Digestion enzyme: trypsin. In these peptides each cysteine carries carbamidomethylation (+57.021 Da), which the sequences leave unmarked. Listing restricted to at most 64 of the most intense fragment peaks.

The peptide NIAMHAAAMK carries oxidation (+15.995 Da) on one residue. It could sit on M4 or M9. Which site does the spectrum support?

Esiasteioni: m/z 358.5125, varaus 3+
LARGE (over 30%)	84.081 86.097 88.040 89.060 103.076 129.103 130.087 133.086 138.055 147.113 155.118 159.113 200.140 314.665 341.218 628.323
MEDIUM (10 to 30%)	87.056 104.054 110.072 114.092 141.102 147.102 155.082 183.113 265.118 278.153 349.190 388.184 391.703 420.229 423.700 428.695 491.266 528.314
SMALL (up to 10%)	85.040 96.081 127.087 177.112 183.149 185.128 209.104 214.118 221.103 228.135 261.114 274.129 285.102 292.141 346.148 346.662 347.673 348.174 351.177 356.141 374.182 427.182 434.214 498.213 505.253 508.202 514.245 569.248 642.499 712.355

The site of modification is M4; the peptide is NIAM[Oxidation]HAAAMK. The signal assigned to y6++ at 314.665, y5 at 491.266 and y6 at 628.323 is compatible with M4 and not with M9.

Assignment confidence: secure, 99%
Labelled peaks: 147.113 (y1), 278.153 (y2), 349.190 (y3), 420.229 (y4), 491.266 (y5), 628.323 (y6), 314.665 (y6++), 388.184 (y7++), 423.700 (y8++), 228.135 (b2), 292.141 (b5++), 129.103 (y1-H2O), 130.087 (y1-NH3), 391.703 (y8-CH4SO++), 87.056 (a1), 200.140 (a2), 185.128 (int. IA), 209.104 (int. HA), 214.118 (int. AAA), 285.102 (int. M[Oxidation]H), 351.177 (int. HAAA), 356.141 (int. AM[Oxidation]H), 84.081 (imm. K-NH3), 86.097 (imm. L/I), 104.054 (imm. M), 110.072 (imm. H)